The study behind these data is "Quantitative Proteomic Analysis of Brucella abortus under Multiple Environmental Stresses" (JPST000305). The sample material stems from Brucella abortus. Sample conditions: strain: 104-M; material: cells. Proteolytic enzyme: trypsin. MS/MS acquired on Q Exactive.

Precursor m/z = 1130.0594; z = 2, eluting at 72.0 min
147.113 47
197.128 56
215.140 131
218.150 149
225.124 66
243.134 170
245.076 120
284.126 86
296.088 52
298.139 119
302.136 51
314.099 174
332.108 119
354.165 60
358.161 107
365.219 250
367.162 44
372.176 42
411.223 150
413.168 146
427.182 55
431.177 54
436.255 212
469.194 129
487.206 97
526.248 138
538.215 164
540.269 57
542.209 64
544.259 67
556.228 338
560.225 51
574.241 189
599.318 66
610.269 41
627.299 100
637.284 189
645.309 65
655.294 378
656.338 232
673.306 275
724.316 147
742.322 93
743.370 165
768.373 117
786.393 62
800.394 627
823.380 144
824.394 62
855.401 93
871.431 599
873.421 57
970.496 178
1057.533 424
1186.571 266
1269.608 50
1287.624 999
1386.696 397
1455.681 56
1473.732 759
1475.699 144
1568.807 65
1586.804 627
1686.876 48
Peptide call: EIEDSVLSVTESVAGSGYAFAK, 99%
Molecular formula: C99H155N23O37
Monoisotopic mass: 2258.0954 Da
Precursor error: +3.9 ppm
Matched intensity: 81%
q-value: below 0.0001
Source protein: Outer membrane protein assembly factor BamA (bamA, Q57CY5)
Location: 313-334
Residues the ladder does not order: E1-I2
Ion assignments:
147.113 47 y1
197.128 56 none
215.140 131 a2
218.150 149 y2
225.124 66 b2-H2O
243.134 170 b2
245.076 120 internal ED
284.126 86 internal DSV-H2O
296.088 52 none
298.139 119 none
302.136 51 internal DSV
314.099 174 internal EDS-H2O
332.108 119 internal EDS
354.165 60 b3-H2O
358.161 107 internal IED
365.219 250 y3
367.162 44 none
372.176 42 b3
411.223 150 none
413.168 146 none
427.182 55 none
431.177 54 internal EDSV
436.255 212 y4
469.194 129 b4-H2O
487.206 97 b4
526.248 138 none
538.215 164 none
540.269 57 none
542.209 64 none
544.259 67 none
556.228 338 b5-H2O
560.225 51 none
574.241 189 b5
599.318 66 y5
610.269 41 none
627.299 100 none
637.284 189 none
645.309 65 a6
655.294 378 b6-H2O
656.338 232 y6
673.306 275 b6
724.316 147 none
742.322 93 none
743.370 165 y7
768.373 117 b7-H2O
786.393 62 b7
800.394 627 y8
823.380 144 none
824.394 62 none
855.401 93 b8-H2O
871.431 599 y9
873.421 57 b8
970.496 178 y10
1057.533 424 y11
1186.571 266 y12
1269.608 50 y13-H2O
1287.624 999 y13
1386.696 397 y14
1455.681 56 none
1473.732 759 y15
1475.699 144 none
1568.807 65 y16-H2O
1586.804 627 y16
1686.876 48 none